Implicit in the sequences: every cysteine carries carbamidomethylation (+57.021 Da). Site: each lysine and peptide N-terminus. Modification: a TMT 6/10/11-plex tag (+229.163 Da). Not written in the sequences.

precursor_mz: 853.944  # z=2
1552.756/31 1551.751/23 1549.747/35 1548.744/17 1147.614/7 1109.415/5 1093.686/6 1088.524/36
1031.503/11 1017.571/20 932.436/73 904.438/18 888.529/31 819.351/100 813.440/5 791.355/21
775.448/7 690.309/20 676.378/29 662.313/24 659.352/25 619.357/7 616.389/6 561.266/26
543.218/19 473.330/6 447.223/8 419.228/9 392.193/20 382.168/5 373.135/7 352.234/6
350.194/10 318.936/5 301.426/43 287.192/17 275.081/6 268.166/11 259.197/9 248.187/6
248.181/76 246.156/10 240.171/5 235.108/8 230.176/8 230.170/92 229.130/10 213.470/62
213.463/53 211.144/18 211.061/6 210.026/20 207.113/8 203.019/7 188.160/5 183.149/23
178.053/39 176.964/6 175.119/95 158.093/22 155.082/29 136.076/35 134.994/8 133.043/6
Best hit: GCNEELVGPLYAR
Confidence: 99%
Taxon: Mus musculus | Neutral mass: 1705.873 Da | Residues whose order the peaks leave open: P9-Y11
Matched peaks:
b5 819.351
y1 175.119
intact tag 230.170
b6 932.436
b8 1088.524
imm. Y 136.076
y8 888.529
internal GP 155.082
y6 676.378
b3 561.266
y6-NH3 659.352
a4 662.313
internal PL-CO 183.149
y1-NH3 158.093
a5 791.355
y9 1017.571
y3-NH3 392.193
b4 690.309
a6 904.438
internal PL 211.144
b1 287.192
b7 1031.503
internal GPL 268.166
y2 246.156
y2-NH3 229.130
a1 259.197
a2 419.228
internal YA 235.108
b2 447.223
internal YA-CO 207.113
internal NEE 373.135
y5 619.357
y7 775.448
internal CN 275.081
imm. C(cam) 133.043

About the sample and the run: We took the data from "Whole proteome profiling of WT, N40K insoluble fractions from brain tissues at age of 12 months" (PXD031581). Source organism: Mus musculus. Conditions of this sample: run type: fraction series; material: hippocampus; time: 12 months of age; extract: RIPA-insoluble fraction (8 M urea, 2% SDS); tmt mix: wild type and N40K transgenic; fraction: 35. Protease: trypsin. How were the spectra acquired? On Q Exactive HF, using HCD.